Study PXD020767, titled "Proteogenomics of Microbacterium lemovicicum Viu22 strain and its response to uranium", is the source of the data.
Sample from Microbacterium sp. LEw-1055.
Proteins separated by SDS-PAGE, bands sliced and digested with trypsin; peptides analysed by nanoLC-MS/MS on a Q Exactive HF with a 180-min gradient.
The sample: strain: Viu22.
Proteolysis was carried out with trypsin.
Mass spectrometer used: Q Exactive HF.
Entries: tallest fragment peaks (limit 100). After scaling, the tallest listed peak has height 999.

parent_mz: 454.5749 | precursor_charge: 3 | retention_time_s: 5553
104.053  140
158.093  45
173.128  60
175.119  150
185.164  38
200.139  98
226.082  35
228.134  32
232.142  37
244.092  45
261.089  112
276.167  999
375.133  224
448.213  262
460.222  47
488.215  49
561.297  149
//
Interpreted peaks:
175.119 → y1+
276.167 → y2+
448.213 → y4+
561.297 → y5+
261.089 → b2+
375.133 → b3+
488.215 → b4+
158.093 → y1-NH3+
460.222 → a4+
200.139 → int. NI-CO
226.082 → int. EN-H2O
228.134 → int. NI
244.092 → int. EN
104.053 → imm M
Ranking:
1. MENILTVIGDTR (confidence 0.99)
Mods: none | Share of listed intensity explained: 95% | Bond coverage: 7 of 11 | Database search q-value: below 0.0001 | Order not shown by the fragments: M1-E2, L5-V7, G9-D10